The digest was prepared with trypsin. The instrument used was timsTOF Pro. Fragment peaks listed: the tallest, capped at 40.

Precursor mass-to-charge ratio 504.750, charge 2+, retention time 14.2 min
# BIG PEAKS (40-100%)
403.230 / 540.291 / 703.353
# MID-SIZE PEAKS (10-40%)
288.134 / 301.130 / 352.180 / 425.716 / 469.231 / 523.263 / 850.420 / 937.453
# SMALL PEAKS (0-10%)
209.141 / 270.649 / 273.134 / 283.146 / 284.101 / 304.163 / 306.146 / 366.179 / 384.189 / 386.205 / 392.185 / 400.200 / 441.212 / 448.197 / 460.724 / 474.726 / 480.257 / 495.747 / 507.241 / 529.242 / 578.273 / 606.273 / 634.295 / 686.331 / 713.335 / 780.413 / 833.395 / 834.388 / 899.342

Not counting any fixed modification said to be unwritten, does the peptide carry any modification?
No, none to report.

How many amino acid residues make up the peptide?
Length: 8 residues.

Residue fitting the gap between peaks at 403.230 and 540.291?
The gap comes to 137.061. The residue that fits is histidine (H), residue mass 137.059.

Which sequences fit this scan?
ASFYHVER (confident)

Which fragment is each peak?
304.163 = y2, 403.230 = y3, 540.291 = y4, 270.649 = y4²⁺, 703.353 = y5, 352.180 = y5²⁺, 850.420 = y6, 425.716 = y6²⁺, 937.453 = y7, 469.231 = y7²⁺, 306.146 = b3, 606.273 = b5, 834.388 = b7, 386.205 = y3-NH3, 523.263 = y4-NH3, 686.331 = y5-NH3, 833.395 = y6-NH3, 460.724 = y7-NH3²⁺, 288.134 = b3-H2O, 578.273 = a5, 495.747 = precursor-H2O²⁺, 273.134 = internal YH-CO, 301.130 = internal YH, 366.179 = internal HVE, 400.200 = internal YHV, 448.197 = internal FYH, 529.242 = internal YHVE